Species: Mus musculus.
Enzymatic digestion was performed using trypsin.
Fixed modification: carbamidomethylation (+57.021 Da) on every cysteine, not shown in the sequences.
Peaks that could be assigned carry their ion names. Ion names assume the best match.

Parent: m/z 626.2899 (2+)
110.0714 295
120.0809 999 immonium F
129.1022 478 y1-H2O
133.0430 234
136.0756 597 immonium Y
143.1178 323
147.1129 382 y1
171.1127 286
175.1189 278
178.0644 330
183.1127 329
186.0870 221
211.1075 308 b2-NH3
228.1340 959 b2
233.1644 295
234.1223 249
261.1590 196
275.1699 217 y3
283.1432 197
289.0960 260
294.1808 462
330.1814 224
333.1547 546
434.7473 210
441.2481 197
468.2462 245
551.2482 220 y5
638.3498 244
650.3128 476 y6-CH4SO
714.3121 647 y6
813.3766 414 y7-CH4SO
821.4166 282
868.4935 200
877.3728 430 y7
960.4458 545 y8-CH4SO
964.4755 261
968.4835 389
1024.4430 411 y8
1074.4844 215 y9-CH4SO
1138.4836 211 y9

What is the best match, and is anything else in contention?
INFYYM(+15.99)EGAK
Match probability: 99%

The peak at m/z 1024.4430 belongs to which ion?
The peak at m/z 1024.4430 is the ion y8, which here means the last 8 residues (FYYMEGAK), charge 1+.

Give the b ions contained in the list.
b2.

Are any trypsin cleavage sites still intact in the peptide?
Zero missed sites.